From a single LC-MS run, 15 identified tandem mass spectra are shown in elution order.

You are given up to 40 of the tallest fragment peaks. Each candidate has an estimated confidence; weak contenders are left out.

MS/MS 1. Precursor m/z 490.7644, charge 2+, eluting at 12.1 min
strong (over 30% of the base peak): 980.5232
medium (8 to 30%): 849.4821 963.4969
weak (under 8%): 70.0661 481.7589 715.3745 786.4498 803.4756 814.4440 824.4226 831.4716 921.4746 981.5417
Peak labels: 824.4226 y7, 831.4716 b7, 715.3745 b6-NH3, 814.4440 b7-NH3, 803.4756 a7, 481.7589 parent-H2O++, 980.5232 parent, 70.0661 imm(P)
Best match: RPRHQGVM 90%

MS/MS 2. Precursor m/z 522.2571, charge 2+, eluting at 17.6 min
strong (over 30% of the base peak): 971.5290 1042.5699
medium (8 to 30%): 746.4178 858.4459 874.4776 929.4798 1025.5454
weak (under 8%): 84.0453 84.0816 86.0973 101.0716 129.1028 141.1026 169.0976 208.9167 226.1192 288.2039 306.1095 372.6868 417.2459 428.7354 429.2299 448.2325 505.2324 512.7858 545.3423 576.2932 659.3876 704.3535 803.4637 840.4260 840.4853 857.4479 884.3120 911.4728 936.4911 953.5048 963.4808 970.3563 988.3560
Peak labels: 448.2325 y4, 576.2932 y5 +Q, 704.3535 y6 +Q, 929.4798 y8 +PQ, 84.0453 imm(Q-NH3), 101.0716 imm(Q)
Best match: NPQQQRMAA 90%
Probably co-isolated: APQSNKERL (2+, m/z 521.79): 169.0976 b2, 288.2039 y2, 417.2459 y3, 545.3423 y4, 659.3876 y5, 746.4178 y6, 874.4776 y7, 911.4728 b8, 971.5290 y8

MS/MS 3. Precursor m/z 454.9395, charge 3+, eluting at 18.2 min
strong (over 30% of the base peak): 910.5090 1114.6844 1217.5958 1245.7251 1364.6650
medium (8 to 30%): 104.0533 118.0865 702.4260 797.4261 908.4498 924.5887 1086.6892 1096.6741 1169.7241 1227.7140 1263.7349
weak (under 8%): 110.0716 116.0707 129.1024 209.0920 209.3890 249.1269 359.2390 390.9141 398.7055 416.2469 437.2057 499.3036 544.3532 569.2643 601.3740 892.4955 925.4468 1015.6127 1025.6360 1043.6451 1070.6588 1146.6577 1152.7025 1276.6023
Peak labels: 118.0865 y1 +V, 249.1269 y2 +M, 1263.7349 y11, 1043.6451 b9, 1114.6844 b10 +A, 1245.7251 b11 +M, 924.5887 b8-H2O, 1025.6360 b9-H2O, 1096.6741 b10-H2O, 1227.7140 b11-H2O, 1086.6892 a10, 104.0533 imm(M), 110.0716 imm(H)
Best match: VPRKPVKHTAMV 90%

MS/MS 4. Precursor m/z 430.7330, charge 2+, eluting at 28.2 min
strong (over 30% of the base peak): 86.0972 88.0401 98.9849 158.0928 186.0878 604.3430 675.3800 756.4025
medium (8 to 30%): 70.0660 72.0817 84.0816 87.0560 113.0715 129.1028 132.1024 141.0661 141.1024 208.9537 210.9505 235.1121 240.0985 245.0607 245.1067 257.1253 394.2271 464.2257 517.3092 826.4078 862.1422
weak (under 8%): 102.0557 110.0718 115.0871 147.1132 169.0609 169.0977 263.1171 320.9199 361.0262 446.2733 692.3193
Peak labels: 132.1024 y1 +L, 446.2733 y4 +RAS, 517.3092 y5 +A, 604.3430 y6 +S, 675.3800 y7 +A, 186.0878 b2 +NA, 257.1253 b3 +A, 169.0609 b2-NH3, 240.0985 b3-NH3, 87.0560 a1, 158.0928 a2, 86.0972 imm(L/I)
Best match: NAASARASL 99%

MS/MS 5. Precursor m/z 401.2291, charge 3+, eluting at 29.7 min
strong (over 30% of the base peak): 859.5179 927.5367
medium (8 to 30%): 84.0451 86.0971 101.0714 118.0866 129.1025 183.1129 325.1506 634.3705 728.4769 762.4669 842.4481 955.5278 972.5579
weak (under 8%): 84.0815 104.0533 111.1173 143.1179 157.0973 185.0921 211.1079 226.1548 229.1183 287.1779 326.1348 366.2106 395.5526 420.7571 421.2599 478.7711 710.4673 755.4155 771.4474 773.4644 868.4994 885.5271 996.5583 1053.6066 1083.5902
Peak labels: 634.3705 y5, 762.4669 y6 +K, 859.5179 y7 +P, 287.1779 y7+++, 421.2599 y7-H2O++, 478.7711 y8-H2O++, 211.1079 b2-NH3, 325.1506 b3-H2O, 326.1348 b3-NH3, 101.0714 a1, 395.5526 parent-NH3+++, 226.1548 int PK, 710.4673 int PKKRIS, 84.0451 imm(Q-NH3), 84.0815 imm(K-NH3), 86.0971 imm(L/I), 104.0533 imm(M)
Best match: QVDPKKRISM 90%

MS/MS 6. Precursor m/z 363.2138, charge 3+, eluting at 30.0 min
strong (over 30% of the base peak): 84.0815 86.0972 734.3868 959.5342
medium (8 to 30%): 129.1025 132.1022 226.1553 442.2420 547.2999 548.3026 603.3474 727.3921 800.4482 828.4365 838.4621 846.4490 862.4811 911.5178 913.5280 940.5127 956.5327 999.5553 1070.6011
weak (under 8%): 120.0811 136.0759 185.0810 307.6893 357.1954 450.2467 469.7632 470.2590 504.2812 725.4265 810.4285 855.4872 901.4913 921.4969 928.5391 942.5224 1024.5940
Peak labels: 132.1022 y1 +L, 504.2812 y4 +RDT, 603.3474 y5 +V, 734.3868 y6 +M, 862.4811 y7 +K, 959.5342 y8 +P, 226.1553 b2 +KP, 855.4872 b7, 956.5327 b8 +T, 838.4621 b7-NH3, 469.7632 b8-H2O++, 470.2590 b8-NH3++, 928.5391 a8, 357.1954 int PKM, 727.3921 int PKMVRD, 84.0815 imm(K-NH3), 86.0972 imm(L/I)
Best match: KPKMVRDTL 99%

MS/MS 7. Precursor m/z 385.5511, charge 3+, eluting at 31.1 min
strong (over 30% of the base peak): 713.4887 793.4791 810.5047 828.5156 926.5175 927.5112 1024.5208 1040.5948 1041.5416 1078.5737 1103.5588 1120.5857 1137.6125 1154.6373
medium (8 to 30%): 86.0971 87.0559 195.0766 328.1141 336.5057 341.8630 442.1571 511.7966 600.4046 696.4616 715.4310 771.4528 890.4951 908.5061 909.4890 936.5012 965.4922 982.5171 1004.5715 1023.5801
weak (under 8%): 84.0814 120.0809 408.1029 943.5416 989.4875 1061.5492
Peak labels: 713.4887 y5, 828.5156 y6 +D, 943.5416 y7 +D, 1040.5948 y8 +P, 442.1571 b4, 696.4616 y5-NH3, 810.5047 y6-H2O, 926.5175 y7-NH3, 511.7966 y8-H2O++, 195.0766 b2-NH3, 87.0559 a1, 1154.6373 parent, 328.1141 int PDD, 86.0971 imm(L/I)
Best match: NPDDRRRLL 99%

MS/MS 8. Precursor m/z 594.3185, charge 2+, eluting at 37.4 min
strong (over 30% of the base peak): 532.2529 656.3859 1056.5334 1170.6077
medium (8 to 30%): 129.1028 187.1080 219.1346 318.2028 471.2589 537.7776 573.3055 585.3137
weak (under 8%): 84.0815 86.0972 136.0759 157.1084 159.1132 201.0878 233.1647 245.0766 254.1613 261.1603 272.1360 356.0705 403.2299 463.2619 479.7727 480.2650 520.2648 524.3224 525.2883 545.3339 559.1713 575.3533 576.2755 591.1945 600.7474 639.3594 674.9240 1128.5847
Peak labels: 403.2299 y3 +RDL, 656.3859 y5 +PR, 254.1613 b2 +RP, 532.2529 b4 +YD, 471.2589 b7++ +PRR, 1056.5334 b8 +D, 639.3594 y5-NH3, 585.3137 parent-H2O++, 272.1360 int RD, 525.2883 int DPRR, 86.0972 imm(L/I), 136.0759 imm(Y)
Best match: RPYDPRRDL 99%

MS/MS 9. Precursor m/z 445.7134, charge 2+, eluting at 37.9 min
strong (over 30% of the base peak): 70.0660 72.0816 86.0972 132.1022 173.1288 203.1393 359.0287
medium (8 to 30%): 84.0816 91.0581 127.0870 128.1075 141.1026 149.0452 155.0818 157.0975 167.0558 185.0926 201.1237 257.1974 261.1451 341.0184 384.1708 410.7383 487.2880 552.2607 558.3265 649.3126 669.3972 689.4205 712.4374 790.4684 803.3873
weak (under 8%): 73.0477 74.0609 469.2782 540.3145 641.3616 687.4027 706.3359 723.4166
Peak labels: 384.1708 y3 +PHM, 552.2607 y5 +PA, 649.3126 y6 +P, 706.3359 y7 +G, 803.3873 y8 +P, 185.0926 b2 +SP, 157.0975 a2, 70.0660 imm(P)
Best match: SPGPPAPHM 99%

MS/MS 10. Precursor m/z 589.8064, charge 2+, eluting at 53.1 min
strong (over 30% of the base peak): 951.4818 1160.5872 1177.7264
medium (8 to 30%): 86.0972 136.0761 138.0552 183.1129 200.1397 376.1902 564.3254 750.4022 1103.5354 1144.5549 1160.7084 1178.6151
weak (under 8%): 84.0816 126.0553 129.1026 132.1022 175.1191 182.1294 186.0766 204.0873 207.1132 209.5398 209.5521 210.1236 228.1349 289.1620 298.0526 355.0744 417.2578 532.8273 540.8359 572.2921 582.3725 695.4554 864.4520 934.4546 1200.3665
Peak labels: 175.1191 y1 +R, 289.1620 y2 +N, 417.2578 y3 +K, 564.3254 y4 +F, 750.4022 y5 +W, 864.4520 y6 +N, 951.4818 y7 +S, 228.1349 b2 +QV, 934.4546 y7-NH3, 210.1236 b2-H2O, 200.1397 a2, 1178.6151 parent, 84.0816 imm(K-NH3)
Best match: QVSNWFKNR 99%

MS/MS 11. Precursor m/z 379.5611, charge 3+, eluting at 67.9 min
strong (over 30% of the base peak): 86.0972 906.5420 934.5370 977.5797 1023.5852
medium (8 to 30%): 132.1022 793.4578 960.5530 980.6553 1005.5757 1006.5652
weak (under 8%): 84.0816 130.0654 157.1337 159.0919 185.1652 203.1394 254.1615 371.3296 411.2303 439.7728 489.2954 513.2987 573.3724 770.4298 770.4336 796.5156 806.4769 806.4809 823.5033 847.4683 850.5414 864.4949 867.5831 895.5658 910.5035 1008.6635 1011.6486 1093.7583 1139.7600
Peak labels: 132.1022 y1 +L, 203.1394 y2 +A, 770.4298 y6, 1023.5852 y8 +PR, 806.4769 b6, 934.5370 b7 +Q, 1005.5757 b8 +A, 1006.5652 y8-NH3, 906.5420 a7, 977.5797 a8, 254.1615 int PR, 86.0972 imm(L/I), 159.0919 imm(W)
Best match: LPRPRWQAL 99%

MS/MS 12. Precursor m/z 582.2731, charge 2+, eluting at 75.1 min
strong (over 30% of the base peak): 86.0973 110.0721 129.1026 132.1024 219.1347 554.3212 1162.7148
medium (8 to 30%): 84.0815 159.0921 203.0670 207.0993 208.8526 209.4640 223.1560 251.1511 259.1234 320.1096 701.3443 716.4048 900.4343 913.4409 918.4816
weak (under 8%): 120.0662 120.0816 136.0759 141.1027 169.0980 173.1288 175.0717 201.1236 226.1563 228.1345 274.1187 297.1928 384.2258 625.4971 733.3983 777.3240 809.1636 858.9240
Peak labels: 132.1024 y1 +L, 219.1347 y2 +S, 169.0980 b2 +AP, 297.1928 b3 +K, 384.2258 b4 +S, 701.3443 b6 +WM, 201.1236 y2-H2O, 141.1027 a2, 84.0815 imm(K-NH3), 86.0973 imm(L/I), 159.0921 imm(W)
Best match: APKSWMEDSL 99%

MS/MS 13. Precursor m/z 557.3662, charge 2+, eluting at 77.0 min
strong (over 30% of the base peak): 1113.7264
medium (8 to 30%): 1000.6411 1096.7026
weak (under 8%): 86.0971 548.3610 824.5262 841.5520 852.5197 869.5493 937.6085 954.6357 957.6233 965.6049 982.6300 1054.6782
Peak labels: 957.6233 y8, 869.5493 b7, 982.6300 b8 +L, 852.5197 b7-NH3, 965.6049 b8-NH3, 841.5520 a7, 954.6357 a8, 548.3610 parent-H2O++, 1113.7264 parent, 86.0971 imm(L/I)
Best match: RPRKAFLLL 90%

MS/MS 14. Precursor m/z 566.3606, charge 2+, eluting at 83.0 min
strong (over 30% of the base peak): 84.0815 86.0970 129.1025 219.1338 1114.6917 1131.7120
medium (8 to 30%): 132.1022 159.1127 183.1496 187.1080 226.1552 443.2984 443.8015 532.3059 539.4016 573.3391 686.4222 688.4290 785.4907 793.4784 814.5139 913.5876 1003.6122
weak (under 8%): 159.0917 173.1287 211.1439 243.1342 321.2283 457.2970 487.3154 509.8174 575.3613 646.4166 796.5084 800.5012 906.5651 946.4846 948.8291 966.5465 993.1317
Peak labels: 132.1022 y1 +L, 219.1338 y2 +S, 646.4166 y6, 793.4784 y7 +F, 906.5651 y8 +I, 1003.6122 y9 +P, 226.1552 b2 +KP, 573.3391 b5 +IFS, 814.5139 b7 +KI, 913.5876 b8 +V, 457.2970 b8++, 321.2283 b3-H2O, 796.5084 b7-H2O, 1131.7120 parent, 686.4222 int PIFSKI, 84.0815 imm(K-NH3), 86.0970 imm(L/I)
Best match: KPIFSKIVSL 99%

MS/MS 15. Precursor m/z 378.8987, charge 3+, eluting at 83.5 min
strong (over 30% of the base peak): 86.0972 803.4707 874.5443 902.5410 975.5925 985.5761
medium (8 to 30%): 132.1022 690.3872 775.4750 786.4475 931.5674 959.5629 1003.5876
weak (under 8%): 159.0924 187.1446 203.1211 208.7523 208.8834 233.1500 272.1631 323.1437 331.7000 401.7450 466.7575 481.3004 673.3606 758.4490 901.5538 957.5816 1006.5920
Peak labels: 132.1022 y1 +L, 233.1500 y2 +T, 272.1631 b4++, 690.3872 b5 +F, 803.4707 b6 +L, 902.5410 b7 +V, 1003.5876 b8 +T, 673.3606 b5-NH3, 786.4475 b6-NH3, 985.5761 b8-H2O, 203.1211 a2, 775.4750 a6, 874.5443 a7, 975.5925 a8, 86.0972 imm(L/I)
Best match: MVRRFLVTL 99%

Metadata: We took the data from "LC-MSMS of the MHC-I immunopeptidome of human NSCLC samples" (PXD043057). The sample was sourced from Homo sapiens. Sample details: material: lung tumor tissue; clinical group: non-small cell lung carcinoma; extract: MHC class I immunoprecipitation (W6/32), eluted peptides. Digestion: none; peptides measured without protease treatment. Note that the instrument was orbitrap.